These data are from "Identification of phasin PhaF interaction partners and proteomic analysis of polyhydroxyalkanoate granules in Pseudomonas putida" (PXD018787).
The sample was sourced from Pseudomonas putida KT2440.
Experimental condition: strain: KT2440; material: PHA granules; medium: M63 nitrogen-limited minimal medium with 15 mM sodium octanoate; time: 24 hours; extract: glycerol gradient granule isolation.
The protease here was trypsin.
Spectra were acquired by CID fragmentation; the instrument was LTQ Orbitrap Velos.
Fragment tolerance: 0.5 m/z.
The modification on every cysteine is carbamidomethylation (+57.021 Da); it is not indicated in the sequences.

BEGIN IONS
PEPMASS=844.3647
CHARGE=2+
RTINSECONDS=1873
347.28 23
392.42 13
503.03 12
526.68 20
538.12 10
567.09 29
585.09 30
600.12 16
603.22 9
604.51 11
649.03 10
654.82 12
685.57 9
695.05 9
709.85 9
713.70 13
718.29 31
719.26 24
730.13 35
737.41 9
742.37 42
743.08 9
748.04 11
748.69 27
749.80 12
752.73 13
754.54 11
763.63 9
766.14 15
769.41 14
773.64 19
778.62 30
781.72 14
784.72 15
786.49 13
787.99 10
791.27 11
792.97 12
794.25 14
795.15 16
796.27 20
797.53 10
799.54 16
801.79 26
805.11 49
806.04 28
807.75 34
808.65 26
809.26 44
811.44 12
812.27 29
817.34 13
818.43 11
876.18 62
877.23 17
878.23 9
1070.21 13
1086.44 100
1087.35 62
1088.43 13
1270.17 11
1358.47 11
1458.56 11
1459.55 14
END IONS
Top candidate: GM(ox)GPDQPIASNADAN(deam)GR
P(correct): 90%
Also possible: none
Mods: oxidation on M2 and deamidation on N15
Monoisotopic mass: 1686.7268 Da
Mass error: -7.1 ppm
Share of listed intensity explained: 38%
Backbone bonds with an ion: 6 of 16
Species: Pseudomonas putida
Neutral mass: 1686.715 Da
Interpreted peaks: 347.28 [y3]; 585.09 [b6-NH3]; 718.29 [y7]; 742.37 [y15²⁺]; 794.25 [b8-H2O]; 805.11 [y8]; 806.04 [y8 13C]; 812.27 [b8]; 876.18 [y9]; 877.23 [y9 13C]; 1086.44 [y11]; 1087.35 [y11 13C]